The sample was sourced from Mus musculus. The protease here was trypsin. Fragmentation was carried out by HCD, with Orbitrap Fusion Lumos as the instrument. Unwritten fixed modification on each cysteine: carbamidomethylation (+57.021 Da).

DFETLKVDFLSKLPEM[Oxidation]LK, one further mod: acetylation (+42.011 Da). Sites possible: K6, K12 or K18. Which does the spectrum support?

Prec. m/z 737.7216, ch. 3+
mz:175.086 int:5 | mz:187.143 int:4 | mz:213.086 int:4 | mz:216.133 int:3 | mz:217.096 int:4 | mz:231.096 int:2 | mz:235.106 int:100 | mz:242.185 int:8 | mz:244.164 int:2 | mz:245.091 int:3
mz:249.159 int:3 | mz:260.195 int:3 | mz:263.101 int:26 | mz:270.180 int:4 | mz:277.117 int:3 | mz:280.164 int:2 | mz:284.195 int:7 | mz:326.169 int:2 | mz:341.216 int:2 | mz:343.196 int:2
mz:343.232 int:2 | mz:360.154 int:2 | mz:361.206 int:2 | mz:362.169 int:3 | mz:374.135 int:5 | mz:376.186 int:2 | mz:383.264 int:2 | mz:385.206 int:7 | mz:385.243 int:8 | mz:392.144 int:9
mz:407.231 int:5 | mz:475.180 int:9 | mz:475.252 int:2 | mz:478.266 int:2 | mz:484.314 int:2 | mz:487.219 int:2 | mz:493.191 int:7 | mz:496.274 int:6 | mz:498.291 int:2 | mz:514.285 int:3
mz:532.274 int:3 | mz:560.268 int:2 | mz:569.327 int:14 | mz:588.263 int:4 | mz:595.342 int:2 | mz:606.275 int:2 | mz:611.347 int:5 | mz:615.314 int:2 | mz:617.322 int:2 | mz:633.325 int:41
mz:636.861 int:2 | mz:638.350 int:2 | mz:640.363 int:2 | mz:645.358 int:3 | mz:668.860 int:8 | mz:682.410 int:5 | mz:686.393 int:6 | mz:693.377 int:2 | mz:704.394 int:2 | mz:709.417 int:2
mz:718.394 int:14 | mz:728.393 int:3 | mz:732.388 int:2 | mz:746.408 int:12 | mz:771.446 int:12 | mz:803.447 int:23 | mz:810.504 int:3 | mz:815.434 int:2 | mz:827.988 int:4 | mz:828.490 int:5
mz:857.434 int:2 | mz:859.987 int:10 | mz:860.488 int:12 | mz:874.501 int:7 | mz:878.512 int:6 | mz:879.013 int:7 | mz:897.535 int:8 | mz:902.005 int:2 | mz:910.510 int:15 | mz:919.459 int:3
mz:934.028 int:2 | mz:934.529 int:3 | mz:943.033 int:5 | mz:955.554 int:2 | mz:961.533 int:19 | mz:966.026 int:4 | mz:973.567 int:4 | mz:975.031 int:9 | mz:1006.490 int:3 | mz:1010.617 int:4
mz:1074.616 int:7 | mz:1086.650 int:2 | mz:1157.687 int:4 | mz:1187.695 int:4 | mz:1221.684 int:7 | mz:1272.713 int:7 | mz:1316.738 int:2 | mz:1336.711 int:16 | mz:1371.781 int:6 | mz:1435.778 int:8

On the basis of y12²⁺ at 718.394, y8 at 961.533 and y11 at 1336.711, the site that fits is K6, not K12. y5 at 633.325, y8 at 961.533 and y11 at 1336.711 will fit K6 but will not fit K18. The modified site is K6, giving DFETLK[Acetyl]VDFLSKLPEM[Oxidation]LK.

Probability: 90%
Interpreted peaks: 260.195 is y2, 407.231 is y3, 633.325 is y5, 746.408 is y6, 874.501 is y7, 961.533 is y8, 1074.616 is y9, 1221.684 is y10, 611.347 is y10²⁺, 1336.711 is y11, 668.860 is y11²⁺, 1435.778 is y12, 718.394 is y12²⁺, 803.447 is y13²⁺, 859.987 is y14²⁺, 910.510 is y15²⁺, 975.031 is y16²⁺, 263.101 is b2, 392.144 is b3, 493.191 is b4, 606.275 is b5, 242.185 is y2-H2O, 343.232 is y3-CH4SO, 569.327 is y5-CH4SO, 615.314 is y5-H2O, 682.410 is y6-CH4SO, 728.393 is y6-H2O, 810.504 is y7-CH4SO, 897.535 is y8-CH4SO, 1010.617 is y9-CH4SO, 1157.687 is y10-CH4SO, 1272.713 is y11-CH4SO, 636.861 is y11-CH4SO²⁺, 1371.781 is y12-CH4SO, 686.393 is y12-CH4SO²⁺, 771.446 is y13-CH4SO²⁺, 827.988 is y14-CH4SO²⁺, 878.512 is y15-CH4SO²⁺, 902.005 is y15-NH3²⁺, 943.033 is y16-CH4SO²⁺, 966.026 is y16-H2O²⁺, 245.091 is b2-H2O, 374.135 is b3-H2O, 475.180 is b4-H2O, 588.263 is b5-H2O, 857.434 is b7-H2O, 560.268 is b9-H2O²⁺, 235.106 is a2, 213.086 is int ET-H2O, 216.133 is int SK, 231.096 is int ET, 270.180 is int K[Acetyl]V, 277.117 is int FE, 284.195 is int LK[Acetyl], 362.169 is int VDF, 376.186 is int DFL, 383.264 is int LK[Acetyl]V, 385.206 is int K[Acetyl]VD, 385.243 is int TLK[Acetyl], 475.252 is int VDFL, 484.314 is int TLK[Acetyl]V, 487.219 is int LPEM[Oxidation], 498.291 is int LK[Acetyl]VD, 514.285 is int ETLK[Acetyl], 532.274 is int K[Acetyl]VDF, 828.490 is y14-CH4SO²⁺ 13C, 860.488 is y14²⁺ 13C, 879.013 is y15-CH4SO²⁺ 13C